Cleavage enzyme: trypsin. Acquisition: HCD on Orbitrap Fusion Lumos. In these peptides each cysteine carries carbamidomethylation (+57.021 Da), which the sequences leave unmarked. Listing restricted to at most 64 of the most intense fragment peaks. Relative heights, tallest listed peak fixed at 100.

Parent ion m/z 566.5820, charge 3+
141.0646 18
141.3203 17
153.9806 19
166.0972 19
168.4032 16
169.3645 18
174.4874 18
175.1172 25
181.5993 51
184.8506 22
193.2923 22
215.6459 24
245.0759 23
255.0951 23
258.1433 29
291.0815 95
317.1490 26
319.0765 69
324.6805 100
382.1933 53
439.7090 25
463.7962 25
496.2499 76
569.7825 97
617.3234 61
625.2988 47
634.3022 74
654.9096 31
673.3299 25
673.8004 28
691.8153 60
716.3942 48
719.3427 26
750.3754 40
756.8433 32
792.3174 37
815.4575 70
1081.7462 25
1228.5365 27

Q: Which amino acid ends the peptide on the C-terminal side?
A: The residue is arginine (R).

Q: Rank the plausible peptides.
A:
1) EGEDEFLDDW(+31.99)RVR (85%)

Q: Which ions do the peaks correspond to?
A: y1 (175.1172), y3^2 (215.6459), y4^2 (324.6805), y5^2 (382.1933), y6^2 (439.7090), y7^2 (496.2499), y8^2 (569.7825), y9-H2O^2 (625.2988), y9^2 (634.3022), y10^2 (691.8153)